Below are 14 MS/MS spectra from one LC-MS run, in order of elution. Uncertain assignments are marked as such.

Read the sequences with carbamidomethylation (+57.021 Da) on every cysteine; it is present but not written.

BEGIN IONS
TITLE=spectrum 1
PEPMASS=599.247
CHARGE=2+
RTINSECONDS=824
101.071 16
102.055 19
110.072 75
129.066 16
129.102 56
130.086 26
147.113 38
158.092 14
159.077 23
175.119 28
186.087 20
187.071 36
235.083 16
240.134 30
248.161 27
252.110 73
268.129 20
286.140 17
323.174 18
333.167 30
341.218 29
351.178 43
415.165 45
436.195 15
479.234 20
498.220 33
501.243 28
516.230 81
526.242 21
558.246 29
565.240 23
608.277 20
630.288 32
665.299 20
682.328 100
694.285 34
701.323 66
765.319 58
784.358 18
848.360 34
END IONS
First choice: EGVM[+15.9949]AEENM[+15.9949]R (98%)
Mods: oxidation on M4 and oxidation on M9
Calculated mass: 1196.4802 Da
Neutral mass: 1196.479 Da
Stretches of unproven order: E1-G2, N8-M9
Assigned peaks:
m/z 701.323: y6-CH4SO
m/z 765.319: y6
m/z 415.165: b4-H2O
m/z 187.071: b2
m/z 694.285: y5
m/z 848.360: y7-CH4SO
m/z 630.288: y5-CH4SO
m/z 175.119: y1
m/z 501.243: y4-CH4SO
m/z 565.240: y4
m/z 159.077: a2
m/z 268.129: b3-H2O
m/z 102.055: a1
m/z 286.140: b3
m/z 436.195: y3
m/z 158.092: y1-NH3

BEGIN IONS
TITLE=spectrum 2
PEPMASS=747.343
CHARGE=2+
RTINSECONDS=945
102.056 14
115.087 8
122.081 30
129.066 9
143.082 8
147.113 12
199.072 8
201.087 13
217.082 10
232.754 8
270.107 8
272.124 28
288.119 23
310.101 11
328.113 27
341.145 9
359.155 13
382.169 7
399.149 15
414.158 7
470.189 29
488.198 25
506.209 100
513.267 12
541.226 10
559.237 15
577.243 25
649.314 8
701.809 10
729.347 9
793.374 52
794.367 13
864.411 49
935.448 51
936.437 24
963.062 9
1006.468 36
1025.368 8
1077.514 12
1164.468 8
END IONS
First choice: ESEAAAAAGSSGGTEAK (90%)
Mods: none
Calculated mass: 1492.6641 Da
Neutral mass: 1492.671 Da
Stretches of unproven order: E1-S2, E3-A4, G9-S10, S11-A16
Assigned peaks:
m/z 793.374: y9
m/z 935.448: y11
m/z 864.411: y10
m/z 1006.468: y12
m/z 470.189: b5-H2O
m/z 272.124: internal EAA
m/z 328.113: b3-H2O
m/z 488.198: b5
m/z 288.119: internal SEA
m/z 399.149: b4-H2O
m/z 559.237: b6
m/z 102.056: a1
m/z 201.087: internal EA
m/z 359.155: internal SEAA
m/z 147.113: y1
m/z 1077.514: y13
m/z 541.226: b6-H2O
m/z 217.082: b2
m/z 129.066: internal AG
m/z 115.087: internal AA-CO
m/z 199.072: b2-H2O
m/z 143.082: internal AA
m/z 270.107: internal SEA-H2O
m/z 649.314: y7

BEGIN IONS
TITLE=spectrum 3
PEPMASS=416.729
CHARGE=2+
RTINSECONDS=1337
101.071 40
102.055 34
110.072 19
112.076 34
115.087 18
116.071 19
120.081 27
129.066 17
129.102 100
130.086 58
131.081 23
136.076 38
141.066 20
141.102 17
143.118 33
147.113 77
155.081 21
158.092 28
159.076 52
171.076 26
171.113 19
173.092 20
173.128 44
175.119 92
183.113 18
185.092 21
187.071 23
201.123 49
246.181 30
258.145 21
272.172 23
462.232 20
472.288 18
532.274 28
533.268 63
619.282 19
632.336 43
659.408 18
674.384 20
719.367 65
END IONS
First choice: ISVAEASR (95%)
Mods: none
Calculated mass: 831.4450 Da
Neutral mass: 831.443 Da
Stretches of unproven order: E5-S7
Assigned peaks:
m/z 175.119: y1
m/z 719.367: y7
m/z 533.268: y5
m/z 201.123: b2
m/z 173.128: a2
m/z 632.336: y6
m/z 102.055: immonium E
m/z 158.092: y1-NH3
m/z 258.145: internal SVA
m/z 462.232: y4
m/z 183.113: b2-H2O

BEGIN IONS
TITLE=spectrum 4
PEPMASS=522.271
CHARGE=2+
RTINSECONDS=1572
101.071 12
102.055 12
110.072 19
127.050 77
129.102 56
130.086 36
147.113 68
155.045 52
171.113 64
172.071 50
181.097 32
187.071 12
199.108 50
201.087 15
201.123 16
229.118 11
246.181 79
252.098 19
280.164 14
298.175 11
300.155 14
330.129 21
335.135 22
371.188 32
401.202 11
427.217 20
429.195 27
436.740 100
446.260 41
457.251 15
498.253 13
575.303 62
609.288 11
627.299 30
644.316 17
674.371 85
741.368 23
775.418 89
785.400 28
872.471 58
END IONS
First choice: GNPTVEAEVK (99%)
Mods: none
Calculated mass: 1042.5295 Da
Neutral mass: 1042.527 Da
Stretches of unproven order: G1-N2, A7-E8
Assigned peaks:
m/z 436.740: y8++
m/z 775.418: y7
m/z 674.371: y6
m/z 246.181: y2
m/z 147.113: y1
m/z 171.113: internal PT-CO
m/z 575.303: y5
m/z 872.471: y8
m/z 129.102: y1-H2O
m/z 155.045: b2-NH3
m/z 172.071: b2
m/z 199.108: internal PT
m/z 446.260: y4
m/z 130.086: y1-NH3
m/z 181.097: internal PT-H2O
m/z 627.299: internal PTVEAE
m/z 429.195: internal VEAE
m/z 330.129: internal EAE
m/z 427.217: internal PTVE
m/z 252.098: b3-NH3
m/z 201.123: internal TV
m/z 201.087: internal EA
m/z 280.164: internal PTV-H2O
m/z 300.155: internal VEA
m/z 498.253: internal PTVEA
m/z 102.055: immonium E
m/z 229.118: internal VE
m/z 401.202: internal TVEA
m/z 298.175: internal PTV

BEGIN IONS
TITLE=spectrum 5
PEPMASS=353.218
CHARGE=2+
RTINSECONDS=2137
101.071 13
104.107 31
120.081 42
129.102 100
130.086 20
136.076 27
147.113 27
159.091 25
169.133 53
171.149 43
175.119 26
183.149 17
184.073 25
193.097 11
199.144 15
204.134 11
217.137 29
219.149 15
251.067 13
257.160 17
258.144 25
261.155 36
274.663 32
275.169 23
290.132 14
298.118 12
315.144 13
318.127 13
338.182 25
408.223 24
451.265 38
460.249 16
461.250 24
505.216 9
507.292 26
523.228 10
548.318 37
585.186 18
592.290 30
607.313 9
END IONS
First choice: VVVFGGK (90%)
Mods: none
Calculated mass: 704.4221 Da
Neutral mass: 704.421 Da
Stretches of unproven order: none
Assigned peaks:
m/z 129.102: y1-H2O
m/z 171.149: a2
m/z 120.081: immonium F
m/z 261.155: y3
m/z 147.113: y1
m/z 507.292: y5
m/z 408.223: y4
m/z 130.086: y1-NH3
m/z 199.144: b2
m/z 204.134: y2

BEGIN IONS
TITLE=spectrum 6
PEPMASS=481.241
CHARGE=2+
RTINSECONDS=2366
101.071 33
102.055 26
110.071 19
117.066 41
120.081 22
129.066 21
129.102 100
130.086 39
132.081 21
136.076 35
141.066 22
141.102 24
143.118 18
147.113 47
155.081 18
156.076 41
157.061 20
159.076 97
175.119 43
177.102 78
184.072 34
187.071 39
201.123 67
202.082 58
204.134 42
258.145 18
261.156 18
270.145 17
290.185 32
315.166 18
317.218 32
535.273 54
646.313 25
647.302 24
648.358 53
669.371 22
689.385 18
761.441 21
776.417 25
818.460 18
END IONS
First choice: DLGPSVAM[+15.9949]R (20%); alternatively KADPSATDR at M+1 (5%)
Neutral mass: 960.467 Da
Assigned peaks (top candidate):
m/z 201.123: a2
m/z 175.119: y1
m/z 669.371: y7-CH4SO
m/z 258.145: a3

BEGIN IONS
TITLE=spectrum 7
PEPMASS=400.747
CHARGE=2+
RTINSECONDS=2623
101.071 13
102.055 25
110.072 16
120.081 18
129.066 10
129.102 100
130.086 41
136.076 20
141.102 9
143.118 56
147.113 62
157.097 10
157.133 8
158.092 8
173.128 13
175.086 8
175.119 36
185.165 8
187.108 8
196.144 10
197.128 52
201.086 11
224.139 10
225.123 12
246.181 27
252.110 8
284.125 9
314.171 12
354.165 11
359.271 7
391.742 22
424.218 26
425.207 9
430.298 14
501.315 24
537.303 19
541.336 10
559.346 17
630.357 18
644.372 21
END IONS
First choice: QLEALVK (95%)
Mods: none
Calculated mass: 799.4804 Da
Neutral mass: 799.479 Da
Stretches of unproven order: Q1-L2
Assigned peaks:
m/z 129.102: y1-H2O
m/z 147.113: y1
m/z 130.086: y1-NH3
m/z 246.181: y2
m/z 424.218: b4-H2O
m/z 102.055: immonium E
m/z 391.742: prec-H2O++
m/z 537.303: b5-H2O
m/z 559.346: y5
m/z 430.298: y4
m/z 101.071: a1
m/z 225.123: b2-NH3
m/z 314.171: internal LEA
m/z 354.165: b3-NH3
m/z 541.336: y5-H2O
m/z 224.139: b2-H2O
m/z 425.207: b4-NH3
m/z 359.271: y3

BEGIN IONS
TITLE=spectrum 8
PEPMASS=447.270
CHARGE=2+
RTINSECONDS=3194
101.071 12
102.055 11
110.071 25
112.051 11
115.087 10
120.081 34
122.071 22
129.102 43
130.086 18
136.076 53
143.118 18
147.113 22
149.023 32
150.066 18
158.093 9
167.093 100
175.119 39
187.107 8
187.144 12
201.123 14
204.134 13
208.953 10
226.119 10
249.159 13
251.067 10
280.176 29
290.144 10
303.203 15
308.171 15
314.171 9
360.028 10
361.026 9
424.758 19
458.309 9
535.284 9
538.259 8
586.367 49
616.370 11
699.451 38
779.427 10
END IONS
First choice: none found
Neutral mass: 892.525 Da

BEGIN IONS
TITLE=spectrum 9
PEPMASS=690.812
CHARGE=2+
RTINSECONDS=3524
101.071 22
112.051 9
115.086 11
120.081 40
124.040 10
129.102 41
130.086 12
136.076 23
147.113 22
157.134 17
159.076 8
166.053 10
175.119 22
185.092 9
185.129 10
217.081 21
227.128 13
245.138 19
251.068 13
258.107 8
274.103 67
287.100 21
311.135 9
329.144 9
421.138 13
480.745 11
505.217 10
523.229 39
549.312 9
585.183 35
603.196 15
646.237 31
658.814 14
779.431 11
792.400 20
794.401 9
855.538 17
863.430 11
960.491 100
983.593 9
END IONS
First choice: TDGM[+15.9949]PANELNFR (95%)
Mods: oxidation on M4
Calculated mass: 1379.6140 Da
Neutral mass: 1379.609 Da
Stretches of unproven order: T1-D2, N7-E8, L9-F11
Assigned peaks:
m/z 960.491: y8
m/z 274.103: b3
m/z 120.081: immonium F
m/z 175.119: y1
m/z 217.081: b2
m/z 792.400: y6
m/z 658.814: prec-CH4SO++
m/z 421.138: b4
m/z 863.430: y7
m/z 480.745: y8++
m/z 549.312: y4

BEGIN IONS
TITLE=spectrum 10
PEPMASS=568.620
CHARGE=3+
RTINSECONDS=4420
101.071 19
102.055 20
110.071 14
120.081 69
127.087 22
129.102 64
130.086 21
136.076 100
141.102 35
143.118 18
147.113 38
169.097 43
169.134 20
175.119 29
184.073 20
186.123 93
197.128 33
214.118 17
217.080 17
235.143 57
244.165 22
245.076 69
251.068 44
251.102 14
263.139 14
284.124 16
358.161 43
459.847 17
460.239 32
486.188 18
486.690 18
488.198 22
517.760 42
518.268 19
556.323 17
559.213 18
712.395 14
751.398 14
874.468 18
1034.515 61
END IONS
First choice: NVDELVPADYKPSEK (90%)
Mods: none
Calculated mass: 1702.8414 Da
Neutral mass: 1702.838 Da
Stretches of unproven order: N1-V2, D3-V6, P7-D9, Y10-K11, P12-E14
Assigned peaks:
m/z 136.076: immonium Y
m/z 186.123: a2
m/z 129.102: y1-H2O
m/z 1034.515: y9
m/z 358.161: internal DEL
m/z 517.760: y9++
m/z 147.113: y1
m/z 460.239: y4
m/z 130.086: y1-NH3
m/z 102.055: immonium E
m/z 214.118: b2
m/z 284.124: internal PAD
m/z 751.398: y6

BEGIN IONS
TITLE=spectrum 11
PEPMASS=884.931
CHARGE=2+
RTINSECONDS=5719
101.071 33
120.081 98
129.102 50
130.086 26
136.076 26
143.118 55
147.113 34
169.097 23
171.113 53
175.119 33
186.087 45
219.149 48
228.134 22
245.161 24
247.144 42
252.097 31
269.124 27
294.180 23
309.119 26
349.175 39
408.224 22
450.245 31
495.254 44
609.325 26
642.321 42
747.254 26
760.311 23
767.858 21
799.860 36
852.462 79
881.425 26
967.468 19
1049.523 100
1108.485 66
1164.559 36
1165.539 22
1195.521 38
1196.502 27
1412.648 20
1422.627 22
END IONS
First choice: unassigned
Neutral mass: 1767.847 Da

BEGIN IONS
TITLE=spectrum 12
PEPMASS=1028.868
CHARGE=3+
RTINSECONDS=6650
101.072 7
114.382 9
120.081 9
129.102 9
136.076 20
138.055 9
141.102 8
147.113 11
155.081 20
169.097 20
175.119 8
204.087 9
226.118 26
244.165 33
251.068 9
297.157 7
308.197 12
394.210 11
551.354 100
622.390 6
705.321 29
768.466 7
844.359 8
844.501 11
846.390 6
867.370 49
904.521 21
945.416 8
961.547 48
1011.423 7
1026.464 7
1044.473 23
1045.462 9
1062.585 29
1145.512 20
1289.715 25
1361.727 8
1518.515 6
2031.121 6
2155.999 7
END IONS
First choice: unknown
Neutral mass: 3083.582 Da

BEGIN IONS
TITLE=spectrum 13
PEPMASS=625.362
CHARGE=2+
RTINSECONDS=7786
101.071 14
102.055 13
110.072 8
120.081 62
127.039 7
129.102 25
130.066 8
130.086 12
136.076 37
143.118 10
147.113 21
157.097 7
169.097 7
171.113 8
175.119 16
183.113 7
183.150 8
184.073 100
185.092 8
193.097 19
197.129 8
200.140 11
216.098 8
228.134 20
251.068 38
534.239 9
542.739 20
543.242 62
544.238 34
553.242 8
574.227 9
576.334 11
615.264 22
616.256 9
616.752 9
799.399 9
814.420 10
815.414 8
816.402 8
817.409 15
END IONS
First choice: GYLNLLSQLTK (55%)
Neutral mass: 1248.709 Da
Assigned peaks:
m/z 136.076: immonium Y
m/z 129.102: y1-H2O
m/z 147.113: y1
m/z 193.097: a2
m/z 101.071: immonium Q
m/z 130.086: y1-NH3
m/z 576.334: y5

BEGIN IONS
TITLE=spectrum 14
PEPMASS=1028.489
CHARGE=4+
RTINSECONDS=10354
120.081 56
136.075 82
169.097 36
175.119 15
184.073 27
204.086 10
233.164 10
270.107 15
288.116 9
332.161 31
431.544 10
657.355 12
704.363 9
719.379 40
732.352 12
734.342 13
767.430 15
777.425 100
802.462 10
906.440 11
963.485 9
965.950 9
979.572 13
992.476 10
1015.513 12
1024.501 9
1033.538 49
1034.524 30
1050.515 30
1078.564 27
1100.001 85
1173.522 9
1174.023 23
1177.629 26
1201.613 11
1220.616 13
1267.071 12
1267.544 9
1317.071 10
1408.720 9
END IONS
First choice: unknown
Neutral mass: 4109.927 Da

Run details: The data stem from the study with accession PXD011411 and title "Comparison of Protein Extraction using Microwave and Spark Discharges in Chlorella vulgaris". Species sampled: Chlorella vulgaris. Pellets bead-homogenised in TRIS/NaCl/TCEP buffer with CHAPS rinse; acetone precipitation, TCEP reduction, iodoacetamide alkylation, trypsin digestion, C18 stage-tip desalting; nano-LC reversed-phase C18 245 min gradient on Q Exactive, DDA Top10 HCD, label-free. Conditions of this sample: material: whole cells; treatment: spark discharge; extract: pellet; time: directly processed. Digestion of the proteins employed trypsin. The instrument in this experiment was Q Exactive; ions were fragmented by HCD.